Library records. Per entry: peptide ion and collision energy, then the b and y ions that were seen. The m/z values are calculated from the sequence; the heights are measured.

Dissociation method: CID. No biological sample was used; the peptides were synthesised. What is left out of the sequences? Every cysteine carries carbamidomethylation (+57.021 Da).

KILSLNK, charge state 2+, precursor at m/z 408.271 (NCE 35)
147.113 65 y1
221.655 1 b4^2+
231.140 1 y4^2+
242.186 80 b2
261.156 40 y2
278.197 2 b5^2+
287.682 3 y5^2+
335.218 5 b6^2+
344.224 9 y6^2+
355.270 72 b3
374.240 30 y3
442.302 13 b4
461.272 234 y4
555.386 44 b5
574.356 999 y5
669.429 71 b6
687.440 742 y6

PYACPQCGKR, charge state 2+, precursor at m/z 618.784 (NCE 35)
175.119 15 y1
261.123 167 b2
303.214 25 y2
324.666 14 y5^2+
332.160 204 b3
360.235 38 y3
373.192 49 y6^2+
453.208 109 y7^2+
488.726 326 y8^2+
492.191 240 b4
520.266 76 y4
570.258 347 y9^2+
589.244 54 b5
648.325 20 y5
717.302 15 b6
745.377 999 y6
877.333 34 b7
905.408 360 y7
934.355 17 b8
976.445 475 y8
1062.450 171 b9
1139.508 48 y9

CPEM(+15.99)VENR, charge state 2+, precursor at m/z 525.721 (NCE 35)
175.119 25 y1
258.091 37 b2
259.140 16 y4^2+
289.162 242 y2
332.658 14 y5^2+
387.133 69 b3
397.179 44 y6^2+
418.204 215 y3
445.705 138 y7^2+
517.273 999 y4
534.169 26 b4
633.237 63 b5
664.308 83 y5
762.280 88 b6
793.351 127 y6
876.323 21 b7
890.404 27 y7

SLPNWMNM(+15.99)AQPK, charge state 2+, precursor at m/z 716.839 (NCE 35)
244.166 47 y2
298.176 1 b3
352.673 1 y6^2+
372.224 13 y3
412.219 3 b4
443.261 8 y4
511.233 1 y8^2+
568.255 2 y9^2+
590.297 5 y5
598.298 13 b5
616.781 999 y10^2+
673.323 7 y11^2+
704.340 26 y6
729.339 4 b6
835.380 27 y7
843.382 3 b7
990.417 8 b8
1021.459 16 y8
1061.454 11 b9
1135.502 6 y9
1189.513 81 b10
1232.555 17 y10
1286.566 1 b11

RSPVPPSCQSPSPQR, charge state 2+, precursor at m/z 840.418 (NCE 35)
244.140 25 b2
303.178 15 y2
341.193 19 b3
361.203 7 b7^2+
400.206 43 y7^2+
400.230 43 y3
440.262 492 b4
441.219 70 b8^2+
480.222 47 y8^2+
487.262 38 y4
505.248 6 b9^2+
523.738 77 y9^2+
548.764 29 b10^2+
572.264 84 y10^2+
584.315 176 y5
597.290 18 b11^2+
620.791 610 y11^2+
634.367 11 b6
640.806 93 b12^2+
670.325 41 y12^2+
671.347 149 y6
689.333 33 b13^2+
718.851 58 y13^2+
721.399 61 b7
753.362 74 b14^2+
762.367 165 y14^2+
881.430 42 b8
959.436 78 y8
1009.488 196 b9
1046.468 65 y9
1096.520 273 b10
1143.521 133 y10
1193.573 35 b11
1240.574 999 y11
1280.605 291 b12
1339.642 28 y12
1436.695 650 y13
1505.717 260 b14
1523.727 572 y14

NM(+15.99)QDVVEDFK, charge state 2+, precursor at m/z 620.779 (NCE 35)
262.086 396 b2
294.181 502 y2
319.163 3 y5^2+
390.144 103 b3
409.208 389 y3
426.211 14 y7^2+
490.240 119 y8^2+
505.171 174 b4
538.251 799 y4
563.758 441 y9^2+
604.240 566 b5
637.319 899 y5
703.308 221 b6
736.388 345 y6
832.351 140 b7
851.415 655 y7
947.378 327 b8
979.473 999 y8
1094.446 86 b9
1126.509 2 y9

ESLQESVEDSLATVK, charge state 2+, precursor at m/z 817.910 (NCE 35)
246.181 40 y2
330.166 14 b3
347.229 216 y3
367.208 4 y7^2+
418.266 171 y4
431.729 2 y8^2+
458.225 85 b4
481.264 6 y9^2+
524.780 23 y10^2+
531.350 84 y5
587.267 158 b5
589.301 20 y11^2+
618.382 161 y6
653.330 153 y12^2+
674.299 73 b6
709.872 230 y13^2+
733.409 384 y7
753.388 66 y14^2+
773.368 189 b7
862.452 992 y8
902.410 81 b8
961.520 401 y9
1017.437 80 b9
1048.552 999 y10
1104.469 54 b10
1177.595 673 y11
1217.553 56 b11
1288.590 169 b12
1305.653 97 y12
1389.638 64 b13
1418.737 28 y13
1488.706 54 b14
1505.769 1 y14

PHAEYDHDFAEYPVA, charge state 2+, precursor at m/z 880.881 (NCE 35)
286.176 197 y3
306.156 9 b3
435.199 36 b4
449.239 182 y4
483.191 24 b8^2+
556.725 7 b9^2+
578.282 75 y5
582.254 23 y10^2+
592.244 60 b10^2+
598.262 33 b5
649.319 56 y6
656.765 60 b11^2+
663.786 34 y11^2+
713.289 85 b6
728.307 37 y12^2+
738.297 446 b12^2+
786.823 481 b13^2+
796.388 49 y7
832.355 121 y14^2+
836.357 999 b14^2+
850.348 464 b7
911.415 6 y8
965.375 81 b8
1048.473 52 y9
1112.443 80 b9
1163.500 26 y10
1183.480 35 b10
1312.523 246 b11
1326.564 23 y11
1455.606 5 y12
1475.586 642 b12
1526.643 67 y13